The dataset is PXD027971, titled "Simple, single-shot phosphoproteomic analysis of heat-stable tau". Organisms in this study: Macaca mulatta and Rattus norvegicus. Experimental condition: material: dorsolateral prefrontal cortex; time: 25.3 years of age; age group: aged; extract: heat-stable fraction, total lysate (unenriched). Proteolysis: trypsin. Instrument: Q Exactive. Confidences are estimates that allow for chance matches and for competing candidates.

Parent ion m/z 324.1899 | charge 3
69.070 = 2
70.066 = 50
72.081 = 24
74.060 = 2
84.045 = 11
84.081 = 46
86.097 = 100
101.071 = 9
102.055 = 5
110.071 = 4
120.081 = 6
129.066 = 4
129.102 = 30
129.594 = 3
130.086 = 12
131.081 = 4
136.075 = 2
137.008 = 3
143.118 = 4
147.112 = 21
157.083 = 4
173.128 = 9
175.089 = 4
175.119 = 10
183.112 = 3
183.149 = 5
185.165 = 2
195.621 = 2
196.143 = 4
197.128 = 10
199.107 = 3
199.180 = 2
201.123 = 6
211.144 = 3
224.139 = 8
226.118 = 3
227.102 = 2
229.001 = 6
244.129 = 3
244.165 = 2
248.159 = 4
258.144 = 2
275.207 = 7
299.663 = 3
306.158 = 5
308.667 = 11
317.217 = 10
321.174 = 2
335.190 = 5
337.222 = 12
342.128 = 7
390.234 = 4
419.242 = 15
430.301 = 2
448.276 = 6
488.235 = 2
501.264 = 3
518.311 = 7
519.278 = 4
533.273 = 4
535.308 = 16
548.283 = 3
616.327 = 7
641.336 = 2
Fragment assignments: imm. P (70.066) | y1++ (74.060) | imm. E-H2O (84.045) | imm. K-NH3 (84.081) | imm. L/I (86.097) | a1 (101.071) | imm. E (102.055) | y1-H2O (129.102) | y2-NH3++ (129.594) | y1-NH3 (130.086) | y1 (147.112) | int LP-CO (183.149) | y3++ (195.621) | int PE-CO (199.107) | int LP (211.144) | b2-H2O (224.139) | int PE (227.102) | int DK (244.129) | y2 (275.207) | y5-H2O++ (299.663) | y5++ (308.667) | b3-H2O (337.222) | int PED (342.128) | y3 (390.234) | y4-H2O (501.264) | y4 (519.278) | y5 (616.327)
ID: QLLPEDKK
Probability correct: 99%
Modified residues: none
Molecular formula: C43H75N11O14
Backbone bonds with an ion: 5 of 7
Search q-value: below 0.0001
Residues the ladder does not order: Q1-L3